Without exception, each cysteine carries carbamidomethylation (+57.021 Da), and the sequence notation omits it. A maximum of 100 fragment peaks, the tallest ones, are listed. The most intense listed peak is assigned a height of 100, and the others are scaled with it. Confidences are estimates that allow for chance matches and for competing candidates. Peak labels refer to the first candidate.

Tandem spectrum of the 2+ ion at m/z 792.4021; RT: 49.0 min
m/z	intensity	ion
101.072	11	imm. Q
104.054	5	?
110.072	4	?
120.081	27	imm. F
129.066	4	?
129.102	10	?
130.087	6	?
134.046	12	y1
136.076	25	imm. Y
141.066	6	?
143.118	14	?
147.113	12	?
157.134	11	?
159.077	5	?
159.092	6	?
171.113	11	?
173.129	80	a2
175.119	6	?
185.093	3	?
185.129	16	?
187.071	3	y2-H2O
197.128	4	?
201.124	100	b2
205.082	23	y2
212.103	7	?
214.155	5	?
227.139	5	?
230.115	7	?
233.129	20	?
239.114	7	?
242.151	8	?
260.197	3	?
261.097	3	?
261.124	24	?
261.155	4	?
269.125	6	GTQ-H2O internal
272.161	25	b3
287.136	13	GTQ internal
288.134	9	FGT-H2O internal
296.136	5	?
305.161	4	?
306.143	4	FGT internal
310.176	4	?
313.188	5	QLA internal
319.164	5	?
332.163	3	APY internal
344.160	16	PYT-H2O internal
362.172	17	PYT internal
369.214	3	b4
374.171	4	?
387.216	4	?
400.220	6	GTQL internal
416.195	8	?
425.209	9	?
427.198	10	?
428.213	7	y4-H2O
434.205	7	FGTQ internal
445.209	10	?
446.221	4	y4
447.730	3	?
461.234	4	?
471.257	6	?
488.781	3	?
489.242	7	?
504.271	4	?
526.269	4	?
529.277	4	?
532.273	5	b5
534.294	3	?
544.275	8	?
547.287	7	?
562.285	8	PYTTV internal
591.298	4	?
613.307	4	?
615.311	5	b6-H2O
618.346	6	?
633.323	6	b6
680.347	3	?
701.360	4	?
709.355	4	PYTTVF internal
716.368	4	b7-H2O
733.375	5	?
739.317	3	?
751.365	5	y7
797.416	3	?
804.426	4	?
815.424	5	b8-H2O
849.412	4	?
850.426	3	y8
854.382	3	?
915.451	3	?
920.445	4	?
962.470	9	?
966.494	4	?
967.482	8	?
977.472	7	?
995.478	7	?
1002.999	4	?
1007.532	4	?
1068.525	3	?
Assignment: SLAPYTTVFGTQLAD
Match probability: 99%
Modified residues: none; Theoretical neutral mass: 1582.7879 Da; Mass error: +1.1 ppm; Precursor neutral mass: 1582.790 Da; Peptide ends: one end was not made by the enzyme; Stretches of unproven order: S1-L2, F9-T11, Q12-L13

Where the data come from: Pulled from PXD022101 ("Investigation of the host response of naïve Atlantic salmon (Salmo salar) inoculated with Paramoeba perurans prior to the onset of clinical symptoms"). The material is from Salmo salar. Protease for the digest: trypsin. The fragmentation method was HCD, and the measurements were made on Q Exactive.